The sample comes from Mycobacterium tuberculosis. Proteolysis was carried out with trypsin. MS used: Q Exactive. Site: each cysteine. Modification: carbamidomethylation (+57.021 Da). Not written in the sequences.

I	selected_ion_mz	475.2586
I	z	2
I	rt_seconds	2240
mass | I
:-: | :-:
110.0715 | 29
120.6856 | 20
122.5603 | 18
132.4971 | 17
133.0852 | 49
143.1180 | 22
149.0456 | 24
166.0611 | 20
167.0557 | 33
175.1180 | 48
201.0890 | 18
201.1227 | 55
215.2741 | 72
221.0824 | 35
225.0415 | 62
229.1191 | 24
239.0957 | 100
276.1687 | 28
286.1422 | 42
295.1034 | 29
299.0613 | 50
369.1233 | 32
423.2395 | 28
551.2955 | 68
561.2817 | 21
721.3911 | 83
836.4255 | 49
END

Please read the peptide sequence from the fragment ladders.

The precursor, m/z 475.2586 with charge state 2+, has neutral mass 948.503 Da.

y ladder (C-terminus first), start = water + proton (19.018):
y1 175.1180: +156.1002 = R
y2 276.1687: +101.0507 = T
y3 423.2395: +147.0708 = F
y4 551.2955: +128.0560 = Q
y6 721.3911: +170.0956 = maybe A + V, or G + L/I; order not shown
y7 836.4255: +115.0344 = D
The gap from the last y ion to the whole peptide (MH+) is 113.08, which corresponds to L/I

The b-ion series, read from the N-terminus, with a start of 1.007 (one proton):
b2 229.1191: +228.1118 = maybe D + L/I, or E + V, or M + P; order not shown
b3 286.1422: +57.0231 = G

b 286.1422 plus y 551.2955 differs from the neutral mass plus two protons by 113.08 = L/I

Peptide: LDGLQFTR | calculated mass: 948.503 Da. The mass differences alone cannot distinguish L from I.

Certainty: 99%
Fragment ions:
175.1180 y1
201.1227 a2
229.1191 b2
276.1687 y2
286.1422 b3
423.2395 y3
551.2955 y4
721.3911 y6
836.4255 y7